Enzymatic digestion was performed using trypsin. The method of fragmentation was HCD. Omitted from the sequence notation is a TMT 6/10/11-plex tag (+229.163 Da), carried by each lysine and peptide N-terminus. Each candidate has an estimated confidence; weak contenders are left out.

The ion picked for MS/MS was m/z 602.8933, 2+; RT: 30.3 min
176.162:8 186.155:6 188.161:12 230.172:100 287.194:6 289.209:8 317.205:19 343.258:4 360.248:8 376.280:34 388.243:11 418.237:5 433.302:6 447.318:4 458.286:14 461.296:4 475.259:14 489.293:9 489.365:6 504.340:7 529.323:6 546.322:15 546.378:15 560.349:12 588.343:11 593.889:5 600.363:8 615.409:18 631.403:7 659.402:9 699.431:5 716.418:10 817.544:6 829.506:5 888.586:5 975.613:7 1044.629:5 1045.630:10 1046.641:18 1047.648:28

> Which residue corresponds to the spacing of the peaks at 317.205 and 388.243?
Between the peaks lies a gap of 71.038, matching alanine (A), for which the residue mass is 71.037.

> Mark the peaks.
376.280 [y1+ +K], 489.365 [y2+ +L], 817.544 [y6+], 888.586 [y7+ +A], 317.205 [b1+ +S], 388.243 [b2+ +A], 489.293 [b3+ +T], 659.402 [b5+ +GL], 716.418 [b6+ +G], 829.506 [b7+ +L], 289.209 [a1+], 360.248 [a2+], 461.296 [a3+], 631.403 [a5+], 593.889 [precursor-H2O++], 230.172 [tag ion]

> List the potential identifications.
SATGLGLK [confident]

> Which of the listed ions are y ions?
y1, y2, y6 and y7.